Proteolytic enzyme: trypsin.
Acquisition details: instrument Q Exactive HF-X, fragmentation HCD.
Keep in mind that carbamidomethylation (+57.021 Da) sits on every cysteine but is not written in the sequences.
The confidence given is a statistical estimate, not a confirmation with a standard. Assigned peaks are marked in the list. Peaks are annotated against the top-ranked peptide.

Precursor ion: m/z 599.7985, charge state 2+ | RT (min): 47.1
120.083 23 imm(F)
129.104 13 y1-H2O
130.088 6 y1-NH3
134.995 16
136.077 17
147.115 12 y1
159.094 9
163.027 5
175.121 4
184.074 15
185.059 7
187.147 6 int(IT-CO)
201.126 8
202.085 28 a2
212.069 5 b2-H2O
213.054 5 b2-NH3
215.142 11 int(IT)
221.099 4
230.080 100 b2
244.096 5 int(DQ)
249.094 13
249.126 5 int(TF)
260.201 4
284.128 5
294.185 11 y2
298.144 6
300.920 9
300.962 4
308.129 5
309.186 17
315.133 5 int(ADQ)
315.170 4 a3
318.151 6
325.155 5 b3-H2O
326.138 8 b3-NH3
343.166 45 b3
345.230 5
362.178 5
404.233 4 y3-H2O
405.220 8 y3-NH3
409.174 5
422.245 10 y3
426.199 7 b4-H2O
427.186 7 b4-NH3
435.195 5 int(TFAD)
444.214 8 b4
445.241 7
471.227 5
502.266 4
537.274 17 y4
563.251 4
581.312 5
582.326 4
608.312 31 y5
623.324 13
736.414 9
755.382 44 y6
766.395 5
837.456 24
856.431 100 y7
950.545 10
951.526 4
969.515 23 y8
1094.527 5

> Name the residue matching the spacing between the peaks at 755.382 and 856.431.
The difference is 101.049, which corresponds to threonine (T), residue mass 101.048.

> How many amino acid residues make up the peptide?
It contains 10 residues.

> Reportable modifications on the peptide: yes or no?
No, none.

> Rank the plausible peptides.
NDITFADQFK
Confidence in the match: 99%
Likely co-fragmented peptide: M[Oxidation]TITIYDVAR (2+), giving y1 175.121, b2 249.094, y3 345.230, b3 362.178, y5 623.324, y6 736.414, y7 837.456, y8 950.545